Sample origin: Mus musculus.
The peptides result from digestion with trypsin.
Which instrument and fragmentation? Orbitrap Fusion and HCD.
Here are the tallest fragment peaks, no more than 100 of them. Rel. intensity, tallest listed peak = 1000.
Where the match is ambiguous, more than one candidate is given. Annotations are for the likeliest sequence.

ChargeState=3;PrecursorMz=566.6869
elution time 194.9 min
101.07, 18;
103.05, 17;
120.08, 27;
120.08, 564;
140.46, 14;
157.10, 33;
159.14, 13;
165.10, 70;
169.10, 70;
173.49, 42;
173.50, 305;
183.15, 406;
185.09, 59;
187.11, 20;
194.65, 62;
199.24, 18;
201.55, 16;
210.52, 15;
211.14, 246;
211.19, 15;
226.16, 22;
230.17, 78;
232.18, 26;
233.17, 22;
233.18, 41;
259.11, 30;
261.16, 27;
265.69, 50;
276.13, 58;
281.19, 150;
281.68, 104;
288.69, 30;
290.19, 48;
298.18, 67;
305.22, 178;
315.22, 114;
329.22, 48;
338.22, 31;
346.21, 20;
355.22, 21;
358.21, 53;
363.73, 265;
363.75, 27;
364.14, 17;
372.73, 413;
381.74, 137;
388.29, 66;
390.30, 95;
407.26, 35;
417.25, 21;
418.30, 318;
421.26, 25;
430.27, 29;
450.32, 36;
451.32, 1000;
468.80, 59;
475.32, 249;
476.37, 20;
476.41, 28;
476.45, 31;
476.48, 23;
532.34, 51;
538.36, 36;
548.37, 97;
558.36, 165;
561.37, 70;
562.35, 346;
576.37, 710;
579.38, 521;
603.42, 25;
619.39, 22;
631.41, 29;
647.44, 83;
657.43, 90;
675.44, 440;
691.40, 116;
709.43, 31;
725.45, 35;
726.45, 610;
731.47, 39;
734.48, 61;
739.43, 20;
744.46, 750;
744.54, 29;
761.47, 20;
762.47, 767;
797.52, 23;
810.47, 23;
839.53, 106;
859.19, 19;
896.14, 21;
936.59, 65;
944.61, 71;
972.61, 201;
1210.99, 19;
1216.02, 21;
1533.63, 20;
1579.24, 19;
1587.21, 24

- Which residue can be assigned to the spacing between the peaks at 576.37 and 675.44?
  Peak-to-peak difference 99.07; matches valine (V), residue mass 99.07.

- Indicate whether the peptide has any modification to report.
  Yes, modified as follows: a TMTpro tag on the N-terminus and a TMTpro tag on K10.

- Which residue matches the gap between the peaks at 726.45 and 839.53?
  Spacing 113.08 -> leucine or isoleucine (L/I), residue mass 113.08.

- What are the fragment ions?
  * 451.32 = y1
* 226.16 = y1^2
* 579.38 = y2
* 290.19 = y2^2
* 726.45 = y3
* 363.73 = y3^2
* 839.53 = y4
* 936.59 = y5
* 468.80 = y5^2
* 418.30 = b1
* 475.32 = b2
* 576.37 = b3
* 675.44 = b4
* 762.47 = b5
* 972.61 = b7
* 561.37 = y2-H2O
* 562.35 = y2-NH3
* 281.68 = y2-NH3^2
* 709.43 = y3-NH3
* 355.22 = y3-NH3^2
* 558.36 = b3-H2O
* 657.43 = b4-H2O
* 744.46 = b5-H2O
* 390.30 = a1
* 548.37 = a3
* 647.44 = a4
* 734.48 = a5
* 944.61 = a7
* 157.10 = internal-SP-CO
* 169.10 = internal-VS-H2O
* 183.15 = internal-PL-CO
* 185.09 = internal-SP
* 187.11 = internal-VS
* 211.14 = internal-PL
* 233.17 = internal-LF-CO
* 261.16 = internal-LF
* 276.13 = internal-FQ
* 298.18 = internal-SPL
* 358.21 = internal-PLF
* 101.07 = imm. Q
* 120.08 = imm. F
* 305.22 = cleaved tag

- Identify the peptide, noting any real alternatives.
  [TMTpro]-IGTVSPLFQK[TMTpro]
Est. probability: 99%

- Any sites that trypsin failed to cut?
  None were missed.

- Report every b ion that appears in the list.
  b1, b2, b3, b4, b5 and b7.

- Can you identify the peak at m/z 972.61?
  The ion b7 gives the peak at m/z 972.61; it corresponds to the first 7 residues (IGTVSPL), charge 1+.

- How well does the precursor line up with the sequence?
  theoretical_mz=566.6864; error=+0.9 ppm.